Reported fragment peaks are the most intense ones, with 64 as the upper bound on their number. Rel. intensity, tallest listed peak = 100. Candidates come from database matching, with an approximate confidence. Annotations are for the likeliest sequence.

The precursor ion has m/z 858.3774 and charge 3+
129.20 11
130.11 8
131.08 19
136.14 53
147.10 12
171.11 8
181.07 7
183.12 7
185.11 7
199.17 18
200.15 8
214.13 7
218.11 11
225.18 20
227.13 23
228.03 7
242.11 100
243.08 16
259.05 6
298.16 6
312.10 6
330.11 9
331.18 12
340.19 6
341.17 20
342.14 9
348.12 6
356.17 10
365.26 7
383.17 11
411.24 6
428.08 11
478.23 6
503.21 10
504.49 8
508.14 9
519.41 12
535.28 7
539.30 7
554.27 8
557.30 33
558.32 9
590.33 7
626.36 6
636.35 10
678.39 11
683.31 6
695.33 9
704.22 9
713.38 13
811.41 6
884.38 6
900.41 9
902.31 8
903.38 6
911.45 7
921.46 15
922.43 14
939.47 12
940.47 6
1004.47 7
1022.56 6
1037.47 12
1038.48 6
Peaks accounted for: 147.10 y1, 218.11 y2, 331.18 y3, 557.30 y5, 811.41 y7, 1037.47 y9, 519.41 y9^2, 242.11 b2, 341.17 b3, 171.11 b3^2, 636.35 b6, 383.17 b7^2, 678.39 b12^2, 626.36 y6-H3PO4, 713.38 y7-H3PO4, 939.47 y9-H3PO4, 225.18 b2-NH3, 214.13 a2, 558.32 y5 M+1, 1038.48 y9 M+1
Best match: LQVPTPEEM(+15.99)SNLT(+79.97)PESS(+79.97)PELAK
Match probability: 85%
Other possibilities: LQVPTPEEM(+15.99)SNLT(+79.97)PES(+79.97)SPELAK, 5%
PTMs: oxidation on M9, phosphorylation on T13 and phosphorylation on S17; Elemental formula: C103H171N25O45P2S; Monoisotopic mass: 2572.1057 Da; Backbone bonds with an ion: 11 of 21; Protein match: Serine/threonine-protein kinase BRSK2 (Brsk2, Q69Z98); Position in protein: 498-519; Species: Mus musculus; Precursor neutral mass: 2572.110 Da; Order taken from the database: L1-Q2, P4-P6, E8-L12, P14-E15, S16-S17, P18-E19

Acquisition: Sample species: Mus musculus. Spectra from Orbitrap Fusion Lumos. Fragment m/z values are accurate only to about 0.5.